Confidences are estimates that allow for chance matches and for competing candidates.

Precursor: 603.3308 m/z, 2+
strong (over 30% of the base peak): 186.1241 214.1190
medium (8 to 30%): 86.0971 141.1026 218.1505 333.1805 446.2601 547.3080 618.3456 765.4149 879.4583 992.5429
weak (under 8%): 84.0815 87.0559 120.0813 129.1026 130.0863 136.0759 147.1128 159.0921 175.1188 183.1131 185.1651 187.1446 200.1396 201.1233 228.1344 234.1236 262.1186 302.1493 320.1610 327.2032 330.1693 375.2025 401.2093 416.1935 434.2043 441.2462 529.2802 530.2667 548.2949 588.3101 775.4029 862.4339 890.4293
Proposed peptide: (+57.02)-GVINFATIDAK
Est. probability: 70%
Lower-ranked matches: something else (30%)
Neutral mass: 1204.647 Da
Ions assigned: imm(K-17) = 84.0815; imm(L/I) = 86.0971; a1 = 87.0559; imm(F) = 120.0813; y1-18 = 129.1026; y1-17 = 130.0863; y1 = 147.1128; a2 = 186.1241; y2-18 = 200.1396; y2-17 = 201.1233; b2 = 214.1190; y2 = 218.1505; internal-IN = 228.1344; internal-NF-28 = 234.1236; internal-NF = 262.1186; internal-FAT-18 = 302.1493; internal-FAT = 320.1610; b3 = 327.2032; internal-TID = 330.1693; y3 = 333.1805; internal-INF = 375.2025; internal-NFAT = 434.2043; b4 = 441.2462; y4 = 446.2601; y5 = 547.3080; b5 = 588.3101; y6 = 618.3456; y7 = 765.4149; y8-17 = 862.4339; y8 = 879.4583; y9 = 992.5429

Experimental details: Sample source (organism): Verticillium dahliae JR2. The study characterises the four velvet proteins of the plant-pathogenic fungus Verticillium dahliae (Vel1, Vel2, Vel3, Vos1) in development, secondary metabolism and tomato infection. For the proteomics part, GFP-tagged velvet proteins were affinity-purified from vegetative mycelium with GFP-Trap beads and compared with free GFP and wild-type controls to find interaction partners. Sample details: strain: JR2; material: mycelium; medium: potato dextrose medium; time: 72 h growth; extract: GFP-Trap affinity pull-down. The protease here was trypsin. Note that the instrument was Q Exactive HF. Note that fragments of known charge are reported as if singly charged.